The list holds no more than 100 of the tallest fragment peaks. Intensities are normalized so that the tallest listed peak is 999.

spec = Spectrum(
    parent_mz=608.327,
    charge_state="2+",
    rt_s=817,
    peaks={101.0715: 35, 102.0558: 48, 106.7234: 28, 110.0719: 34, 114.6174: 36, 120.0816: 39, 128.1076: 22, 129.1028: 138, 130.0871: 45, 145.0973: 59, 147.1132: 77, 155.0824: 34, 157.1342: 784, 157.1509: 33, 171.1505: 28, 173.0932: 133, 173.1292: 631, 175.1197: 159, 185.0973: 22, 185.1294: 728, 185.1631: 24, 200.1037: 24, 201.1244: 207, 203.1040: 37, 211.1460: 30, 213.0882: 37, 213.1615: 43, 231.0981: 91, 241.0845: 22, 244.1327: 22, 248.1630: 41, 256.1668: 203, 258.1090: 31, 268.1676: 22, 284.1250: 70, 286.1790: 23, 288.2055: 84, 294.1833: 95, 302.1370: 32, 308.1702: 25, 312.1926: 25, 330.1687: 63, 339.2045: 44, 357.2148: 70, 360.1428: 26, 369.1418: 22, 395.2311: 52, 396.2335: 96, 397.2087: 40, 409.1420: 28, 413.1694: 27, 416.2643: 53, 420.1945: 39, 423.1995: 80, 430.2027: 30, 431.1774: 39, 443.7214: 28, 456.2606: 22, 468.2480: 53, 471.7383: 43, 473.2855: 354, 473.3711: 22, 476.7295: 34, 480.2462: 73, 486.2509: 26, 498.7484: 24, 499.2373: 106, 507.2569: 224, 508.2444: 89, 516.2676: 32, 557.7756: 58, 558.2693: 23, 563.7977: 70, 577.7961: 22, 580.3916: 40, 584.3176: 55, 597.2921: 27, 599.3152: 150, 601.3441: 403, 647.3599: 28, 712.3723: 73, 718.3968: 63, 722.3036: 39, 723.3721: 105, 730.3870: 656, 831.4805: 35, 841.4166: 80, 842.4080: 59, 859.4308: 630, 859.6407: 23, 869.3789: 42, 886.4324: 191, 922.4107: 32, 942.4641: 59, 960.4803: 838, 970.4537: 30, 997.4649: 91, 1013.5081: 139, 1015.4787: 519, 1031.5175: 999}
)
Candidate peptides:
* ALATEEQGQLR | 99%
Modifications: none
Molecular formula: C50H86N16O19
Calculated monoisotopic mass: 1214.6255 Da
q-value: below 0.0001
Fragment matches:
ion	m/z
immonium Q	101.0715
immonium E	102.0558
int. AT-CO	145.0973
int. AT-H2O	155.0824
a(2)	157.1342
int. AT	173.0932
y(1)	175.1197
b(2)	185.1294
int. TE-CO	203.1040
int. TE-H2O	213.0882
int. TE	231.0981
b(3)	256.1668
int. EQ	258.1090
int. LAT-H2O	268.1676
int. ATE-H2O	284.1250
int. LAT	286.1790
y(2)	288.2055
int. ATE	302.1370
b(4)-H2O	339.2045
b(4)	357.2148
int. TEE	360.1428
y(3)	416.2643
int. ATEE	431.1774
y(4)-NH3	456.2606
b(5)-H2O	468.2480
y(8)-H2O^2+	471.7383
y(4)	473.2855
y(9)-H2O^2+	507.2569
y(10)-H2O^2+	563.7977
y(5)-NH3	584.3176
b(6)-H2O	597.2921
precursor-H2O^2+	599.3152
y(5)	601.3441
y(6)-H2O	712.3723
y(6)	730.3870
y(7)-H2O	841.4166
y(7)-NH3	842.4080
y(7)	859.4308
y(8)-H2O	942.4641
y(8)	960.4803
y(9)-H2O	1013.5081
y(9)	1031.5175

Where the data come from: Species in the dataset: Nitratidesulfovibrio vulgaris str. Hildenborough and Methanococcus maripaludis S2. The sample: material: whole cells; medium: CCMA medium, anaerobic, 37 °C; time: stationary phase. Digestion was done with trypsin. Fragmentation: HCD; instrument: Orbitrap Exploris 480.